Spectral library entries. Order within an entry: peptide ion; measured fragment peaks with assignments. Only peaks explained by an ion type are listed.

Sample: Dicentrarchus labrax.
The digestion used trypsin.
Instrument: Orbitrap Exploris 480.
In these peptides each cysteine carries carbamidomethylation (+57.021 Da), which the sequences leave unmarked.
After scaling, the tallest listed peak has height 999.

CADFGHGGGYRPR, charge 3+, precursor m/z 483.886
```
609.792  999 "y11++"
552.279  982 "y10++"
204.080  775 "a2"
478.745  735 "y9++"
120.081  707 "immonium F"
133.043  489 "a1"
645.310  426 "y12++"
450.234  397 "y8++"
381.704  368 "y7++"
478.212  309 "p-NH3+++"
232.075  276 "b2"
347.101  269 "b3"
136.076  246 "immonium Y"
175.119  239 "y1"
601.278  191 "y11-NH3++"
762.401  190 "y7"
272.172  176 "y2"
745.378  173 "y7-NH3"
441.723  163 "y8-NH3++"
195.088  129 "GH internal"
477.880  125 "p-H2O+++"
368.522  115 "y10+++"
543.769  114 "y10-NH3++"
470.232  107 "y9-NH3++"
636.803  88 "y12-NH3++"
600.788  83 "y11-H2O++"
157.109  71 "y1-H2O"
167.094  67 "GH-CO internal"
430.541  63 "y12+++"
688.355  60 "y6-NH3"
406.865  57 "y11+++"
172.072  56 "GGG internal"
329.091  46 "b3-H2O"
```
Match probability: 99%

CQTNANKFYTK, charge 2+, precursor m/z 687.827
```
1086.557  999 "y9"
289.096  997 "b2"
133.043  743 "a1"
248.160  718 "y2"
129.102  589 "y1-H2O"
147.113  567 "y1"
985.510  464 "y8"
411.224  438 "y3"
679.316  394 "p-NH3++"
272.069  343 "b2-NH3"
130.086  306 "y1-NH3"
871.468  283 "y7"
390.144  283 "b3"
678.821  275 "p-H2O++"
136.076  272 "immonium Y"
541.263  232 "y4-NH3"
1069.534  216 "y9-NH3"
964.438  206 "b8"
230.150  187 "y2-H2O"
599.302  186 "y10-NH3++"
1127.484  120 "b9"
120.081  120 "immonium F"
947.404  111 "b8-NH3"
968.485  110 "y8-NH3"
372.136  96 "b3-H2O"
543.784  94 "y9++"
1197.590  91 "y10-NH3"
1068.547  85 "y9-H2O"
271.086  85 "b2-H2O"
946.413  80 "b8-H2O"
1110.472  77 "b9-NH3"
607.806  75 "y10++"
373.116  71 "b3-NH3"
```
Match probability: 99%